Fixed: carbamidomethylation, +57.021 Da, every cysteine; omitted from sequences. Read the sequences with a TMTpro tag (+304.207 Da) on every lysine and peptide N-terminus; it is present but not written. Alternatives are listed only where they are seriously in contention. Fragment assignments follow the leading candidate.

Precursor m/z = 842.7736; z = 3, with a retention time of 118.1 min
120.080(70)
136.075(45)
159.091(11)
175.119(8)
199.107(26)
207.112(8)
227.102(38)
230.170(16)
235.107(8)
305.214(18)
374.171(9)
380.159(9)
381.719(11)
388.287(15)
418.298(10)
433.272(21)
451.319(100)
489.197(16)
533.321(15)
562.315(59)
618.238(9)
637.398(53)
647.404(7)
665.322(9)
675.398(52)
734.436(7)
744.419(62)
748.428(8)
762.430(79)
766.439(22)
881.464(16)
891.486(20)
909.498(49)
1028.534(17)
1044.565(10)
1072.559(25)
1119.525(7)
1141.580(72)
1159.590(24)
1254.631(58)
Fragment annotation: 451.319: y1, 637.398: y2, 766.439: y3, 881.464: y4, 1028.534: y5, 1254.631: y7, 433.272: b1, 562.315: b2, 675.398: b3, 762.430: b4, 909.498: b5, 1072.559: b6, 1159.590: b7, 748.428: y3-H2O, 744.419: b4-H2O, 891.486: b5-H2O, 1141.580: b7-H2O, 647.404: a3, 734.436: a4, 1044.565: a6, 199.107: internal PE-CO, 207.112: internal SF-CO, 227.102: internal PE, 235.107: internal SF, 374.171: internal PEF, 489.197: internal PEFD, 618.238: internal PEFDE, 120.080: imm(F), 136.075: imm(Y), 159.091: imm(W), 305.214: whole tag
Peptide call: QELSFYSIPEFDEWK (prob. 0.99)
Modified residues: only the fixed ones
Molecular formula: C107[13C]14H174N20[15N]4O34
Error: +0.6 ppm
Bonds covered: 13 of 14
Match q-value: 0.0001
Protein's organism: Mus musculus
Neutral mass: 2525.299 Da
Order not shown by the fragments: P9-E10

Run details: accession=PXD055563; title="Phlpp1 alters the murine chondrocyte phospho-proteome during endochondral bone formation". The specimen is from Mus musculus. The sample: material: chondrocytes; extract: total protein (unenriched); fraction: 04. Proteins were proteolysed with trypsin. MS used: Orbitrap Fusion Lumos.